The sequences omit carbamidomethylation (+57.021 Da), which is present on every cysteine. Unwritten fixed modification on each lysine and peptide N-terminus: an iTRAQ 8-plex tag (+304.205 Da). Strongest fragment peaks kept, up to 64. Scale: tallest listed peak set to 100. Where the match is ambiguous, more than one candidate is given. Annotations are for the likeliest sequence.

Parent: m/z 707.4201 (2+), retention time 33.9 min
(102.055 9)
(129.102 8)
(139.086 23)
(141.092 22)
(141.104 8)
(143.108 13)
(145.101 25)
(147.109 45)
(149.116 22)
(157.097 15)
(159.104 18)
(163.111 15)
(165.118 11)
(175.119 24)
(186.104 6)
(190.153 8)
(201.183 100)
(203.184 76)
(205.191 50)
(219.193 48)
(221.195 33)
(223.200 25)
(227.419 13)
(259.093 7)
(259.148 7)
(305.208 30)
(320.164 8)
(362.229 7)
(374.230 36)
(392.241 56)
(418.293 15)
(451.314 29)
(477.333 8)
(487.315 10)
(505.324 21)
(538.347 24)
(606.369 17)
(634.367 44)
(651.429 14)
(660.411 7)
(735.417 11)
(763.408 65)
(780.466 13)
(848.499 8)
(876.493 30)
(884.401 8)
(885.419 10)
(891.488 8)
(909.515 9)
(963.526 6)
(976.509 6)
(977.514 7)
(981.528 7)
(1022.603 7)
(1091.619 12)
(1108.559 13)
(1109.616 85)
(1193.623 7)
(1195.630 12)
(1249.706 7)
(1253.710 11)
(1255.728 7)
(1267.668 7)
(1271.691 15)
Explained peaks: [(451.314, "y1"), (538.347, "y2"), (651.429, "y3"), (780.466, "y4"), (909.515, "y5"), (1022.603, "y6"), (392.241, "b1"), (505.324, "b2"), (634.367, "b3"), (763.408, "b4"), (876.493, "b5"), (963.526, "b6"), (487.315, "b2-H2O"), (477.333, "a2"), (606.369, "a3"), (735.417, "a4"), (848.499, "a5"), (102.055, "immonium E"), (305.208, "intact tag")]
Candidate: SLEELSK, 99%
Calculated mass: 1412.8336 Da; Precursor mass error: -5.6 ppm; Explained intensity: 31%; Cleavages seen: 6 of 6; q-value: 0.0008; Measured neutral mass: 1412.826 Da

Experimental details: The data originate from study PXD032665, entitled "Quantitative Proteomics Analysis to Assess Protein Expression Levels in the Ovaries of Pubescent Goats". The analysed material came from Capra hircus. Conditions of this sample: strain: Anhui white goat; material: ovary; itraq mix: prepubertal and pubertal ovaries. Digest: trypsin. Acquired on Q Exactive HF.